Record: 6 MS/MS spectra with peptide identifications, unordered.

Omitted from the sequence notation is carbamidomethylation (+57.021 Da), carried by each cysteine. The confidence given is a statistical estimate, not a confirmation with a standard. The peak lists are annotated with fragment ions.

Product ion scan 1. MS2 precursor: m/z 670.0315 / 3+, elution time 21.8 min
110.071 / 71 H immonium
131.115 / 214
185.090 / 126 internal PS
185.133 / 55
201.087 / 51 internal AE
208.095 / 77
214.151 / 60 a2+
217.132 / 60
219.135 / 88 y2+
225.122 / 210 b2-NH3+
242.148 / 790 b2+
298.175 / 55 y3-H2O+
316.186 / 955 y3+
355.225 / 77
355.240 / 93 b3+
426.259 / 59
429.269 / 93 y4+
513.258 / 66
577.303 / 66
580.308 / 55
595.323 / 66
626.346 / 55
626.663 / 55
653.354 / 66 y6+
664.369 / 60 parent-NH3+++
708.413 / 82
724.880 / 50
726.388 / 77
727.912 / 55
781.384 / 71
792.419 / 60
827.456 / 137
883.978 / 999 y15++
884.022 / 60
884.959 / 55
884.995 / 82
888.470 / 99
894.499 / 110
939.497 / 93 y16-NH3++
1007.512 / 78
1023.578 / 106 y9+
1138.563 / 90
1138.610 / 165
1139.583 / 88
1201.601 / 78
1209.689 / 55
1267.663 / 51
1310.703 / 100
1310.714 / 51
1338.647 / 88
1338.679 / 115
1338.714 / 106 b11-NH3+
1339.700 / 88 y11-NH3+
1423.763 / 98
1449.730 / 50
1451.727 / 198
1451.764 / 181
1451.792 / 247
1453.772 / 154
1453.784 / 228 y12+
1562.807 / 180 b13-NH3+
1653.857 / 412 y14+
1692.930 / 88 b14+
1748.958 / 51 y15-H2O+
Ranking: {"LQLAEPFWKELSHLPSL": "99%"}

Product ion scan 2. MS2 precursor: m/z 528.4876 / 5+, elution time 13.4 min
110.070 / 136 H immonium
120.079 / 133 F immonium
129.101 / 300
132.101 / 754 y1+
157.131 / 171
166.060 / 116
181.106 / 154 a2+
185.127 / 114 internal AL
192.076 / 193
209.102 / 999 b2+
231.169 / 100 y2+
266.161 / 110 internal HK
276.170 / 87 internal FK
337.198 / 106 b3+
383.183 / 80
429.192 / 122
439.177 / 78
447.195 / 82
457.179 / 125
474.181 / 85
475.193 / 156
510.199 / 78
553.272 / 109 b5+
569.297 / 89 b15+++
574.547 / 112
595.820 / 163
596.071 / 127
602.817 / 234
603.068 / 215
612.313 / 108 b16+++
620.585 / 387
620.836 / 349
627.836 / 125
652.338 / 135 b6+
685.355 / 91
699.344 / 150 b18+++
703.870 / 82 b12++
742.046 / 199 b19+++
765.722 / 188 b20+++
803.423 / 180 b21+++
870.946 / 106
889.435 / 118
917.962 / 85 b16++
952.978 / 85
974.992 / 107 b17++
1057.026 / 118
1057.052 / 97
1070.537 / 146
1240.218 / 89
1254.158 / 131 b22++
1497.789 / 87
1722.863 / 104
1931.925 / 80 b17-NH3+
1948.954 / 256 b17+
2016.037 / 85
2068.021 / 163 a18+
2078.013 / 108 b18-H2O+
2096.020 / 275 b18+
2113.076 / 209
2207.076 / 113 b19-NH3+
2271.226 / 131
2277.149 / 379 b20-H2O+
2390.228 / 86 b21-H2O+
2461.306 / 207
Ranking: {"AHKSEVAHRFKDLGEENFKALVL": "99%"}

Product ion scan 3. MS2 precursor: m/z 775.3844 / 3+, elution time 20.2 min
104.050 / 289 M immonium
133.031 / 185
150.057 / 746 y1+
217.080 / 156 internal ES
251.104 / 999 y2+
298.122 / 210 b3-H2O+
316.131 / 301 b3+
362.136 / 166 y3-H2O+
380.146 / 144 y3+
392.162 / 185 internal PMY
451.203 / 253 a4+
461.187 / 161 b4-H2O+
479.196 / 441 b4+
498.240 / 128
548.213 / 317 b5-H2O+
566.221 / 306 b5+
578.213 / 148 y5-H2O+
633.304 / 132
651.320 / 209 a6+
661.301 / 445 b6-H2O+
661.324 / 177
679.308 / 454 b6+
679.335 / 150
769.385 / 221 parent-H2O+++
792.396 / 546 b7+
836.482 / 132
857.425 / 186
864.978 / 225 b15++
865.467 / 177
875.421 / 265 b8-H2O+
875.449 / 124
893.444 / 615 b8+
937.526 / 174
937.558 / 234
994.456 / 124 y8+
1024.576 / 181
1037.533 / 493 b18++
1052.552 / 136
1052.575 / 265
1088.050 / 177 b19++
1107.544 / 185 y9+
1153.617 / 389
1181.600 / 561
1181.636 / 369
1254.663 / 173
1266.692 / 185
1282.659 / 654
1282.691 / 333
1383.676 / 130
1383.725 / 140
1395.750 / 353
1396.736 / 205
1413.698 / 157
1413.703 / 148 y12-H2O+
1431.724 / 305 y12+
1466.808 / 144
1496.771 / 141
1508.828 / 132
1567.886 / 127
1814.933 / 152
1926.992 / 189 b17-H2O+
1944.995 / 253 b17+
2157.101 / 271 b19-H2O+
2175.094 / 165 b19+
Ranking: {"SPMYSIITPNILRLESEETM": "99%"}

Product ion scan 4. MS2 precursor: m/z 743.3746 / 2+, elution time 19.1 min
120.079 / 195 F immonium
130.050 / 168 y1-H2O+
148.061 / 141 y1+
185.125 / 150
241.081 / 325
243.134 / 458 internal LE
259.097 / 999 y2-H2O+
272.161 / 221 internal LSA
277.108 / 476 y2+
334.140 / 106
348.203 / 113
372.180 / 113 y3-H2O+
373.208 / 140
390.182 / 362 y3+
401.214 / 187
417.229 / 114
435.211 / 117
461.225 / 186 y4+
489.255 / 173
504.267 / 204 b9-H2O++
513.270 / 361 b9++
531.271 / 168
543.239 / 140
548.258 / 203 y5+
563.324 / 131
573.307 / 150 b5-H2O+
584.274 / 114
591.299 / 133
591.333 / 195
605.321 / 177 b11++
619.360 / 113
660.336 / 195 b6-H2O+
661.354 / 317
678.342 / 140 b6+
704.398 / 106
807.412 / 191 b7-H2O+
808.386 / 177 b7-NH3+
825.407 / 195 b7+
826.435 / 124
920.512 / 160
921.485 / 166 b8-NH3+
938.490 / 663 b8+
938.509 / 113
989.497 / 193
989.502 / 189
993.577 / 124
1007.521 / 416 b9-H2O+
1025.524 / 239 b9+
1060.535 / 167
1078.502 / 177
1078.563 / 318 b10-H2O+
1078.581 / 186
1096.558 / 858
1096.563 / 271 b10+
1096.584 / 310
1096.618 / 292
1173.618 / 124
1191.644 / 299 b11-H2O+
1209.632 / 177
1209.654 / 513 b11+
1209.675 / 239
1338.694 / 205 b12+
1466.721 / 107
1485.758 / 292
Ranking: {"ESFKVSFLSALEE": "99%"}

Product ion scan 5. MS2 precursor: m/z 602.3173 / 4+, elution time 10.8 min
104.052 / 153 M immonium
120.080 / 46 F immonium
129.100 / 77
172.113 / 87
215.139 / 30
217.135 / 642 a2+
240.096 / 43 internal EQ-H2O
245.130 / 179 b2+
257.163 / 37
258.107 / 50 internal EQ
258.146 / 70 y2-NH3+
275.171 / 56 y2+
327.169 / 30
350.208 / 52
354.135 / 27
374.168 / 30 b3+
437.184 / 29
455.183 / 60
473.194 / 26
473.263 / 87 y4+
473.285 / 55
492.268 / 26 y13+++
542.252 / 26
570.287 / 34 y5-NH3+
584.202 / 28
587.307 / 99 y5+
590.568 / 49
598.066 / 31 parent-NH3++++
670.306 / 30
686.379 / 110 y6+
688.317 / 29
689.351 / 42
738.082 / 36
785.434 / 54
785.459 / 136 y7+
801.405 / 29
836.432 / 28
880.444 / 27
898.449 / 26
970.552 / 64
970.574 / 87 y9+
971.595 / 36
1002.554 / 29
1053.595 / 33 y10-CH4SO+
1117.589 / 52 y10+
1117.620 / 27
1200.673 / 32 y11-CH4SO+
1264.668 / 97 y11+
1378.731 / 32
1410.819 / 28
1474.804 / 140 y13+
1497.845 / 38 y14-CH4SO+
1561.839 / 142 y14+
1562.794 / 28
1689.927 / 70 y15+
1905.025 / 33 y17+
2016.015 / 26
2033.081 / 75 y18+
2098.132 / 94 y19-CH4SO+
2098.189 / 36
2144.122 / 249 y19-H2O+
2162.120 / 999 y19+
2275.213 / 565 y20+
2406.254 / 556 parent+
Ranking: {"MIEQNTKSPLFM[Oxidation]GKVVNPTQK": "99%"}

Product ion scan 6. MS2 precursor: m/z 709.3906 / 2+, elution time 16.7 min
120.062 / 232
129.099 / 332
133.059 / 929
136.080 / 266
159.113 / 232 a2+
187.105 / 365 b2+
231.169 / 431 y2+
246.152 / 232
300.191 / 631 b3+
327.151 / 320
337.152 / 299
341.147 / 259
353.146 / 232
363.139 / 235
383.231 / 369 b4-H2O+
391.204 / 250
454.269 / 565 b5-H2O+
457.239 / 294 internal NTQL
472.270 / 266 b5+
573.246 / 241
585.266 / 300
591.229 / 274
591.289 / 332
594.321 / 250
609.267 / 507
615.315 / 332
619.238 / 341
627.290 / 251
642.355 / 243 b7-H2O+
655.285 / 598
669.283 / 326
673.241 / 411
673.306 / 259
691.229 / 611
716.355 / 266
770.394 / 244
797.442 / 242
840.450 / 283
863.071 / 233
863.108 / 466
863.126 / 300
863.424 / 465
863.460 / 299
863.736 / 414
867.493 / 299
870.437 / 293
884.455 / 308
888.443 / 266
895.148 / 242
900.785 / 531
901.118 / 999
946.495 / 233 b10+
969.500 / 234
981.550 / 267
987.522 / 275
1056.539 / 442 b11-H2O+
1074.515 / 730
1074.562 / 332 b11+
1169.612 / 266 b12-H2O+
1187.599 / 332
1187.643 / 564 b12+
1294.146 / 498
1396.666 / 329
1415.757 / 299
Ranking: {"SVITATSANTQLVL": "90%"}

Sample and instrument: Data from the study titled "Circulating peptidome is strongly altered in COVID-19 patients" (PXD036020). Taxon: Homo sapiens. Untargeted peptidomics of human citrate plasma to examine how circulating peptides change with SARS-CoV-2 infection and COVID-19 severity. Plasma from severe and mildly symptomatic hospitalised COVID-19 patients was compared with SARS-CoV-2 negative controls. The peptides were analyzed without enzymatic digestion. Note that the instrument was Q Exactive Plus.